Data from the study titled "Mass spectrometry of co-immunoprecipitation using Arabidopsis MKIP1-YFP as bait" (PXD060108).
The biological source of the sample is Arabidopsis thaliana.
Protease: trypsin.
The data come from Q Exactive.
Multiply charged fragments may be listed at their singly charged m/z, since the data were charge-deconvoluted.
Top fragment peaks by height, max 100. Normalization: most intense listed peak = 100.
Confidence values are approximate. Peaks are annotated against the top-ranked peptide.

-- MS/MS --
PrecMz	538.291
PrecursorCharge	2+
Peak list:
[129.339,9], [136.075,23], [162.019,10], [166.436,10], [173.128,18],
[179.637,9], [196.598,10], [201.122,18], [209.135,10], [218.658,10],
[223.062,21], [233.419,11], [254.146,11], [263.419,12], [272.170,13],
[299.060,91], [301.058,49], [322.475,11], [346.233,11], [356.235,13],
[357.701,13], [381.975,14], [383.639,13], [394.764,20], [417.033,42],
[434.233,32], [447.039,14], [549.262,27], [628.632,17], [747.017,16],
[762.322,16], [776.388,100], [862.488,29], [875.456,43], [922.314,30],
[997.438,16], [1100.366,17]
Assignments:
y7	776.388
y8	875.456
y4	434.233
y5	549.262
a2	173.128
b2	201.122
Match: SLVNLDTSAR
Match confidence: probable
Could also be: -
Formula: C44H78N14O17; Intensity explained: 29%; Backbone bonds with an ion: 4 of 9; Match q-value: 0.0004; Measured neutral mass: 1074.567 Da; Order not fixed by the main ion series: S1-L2, N4-L5, T7-R10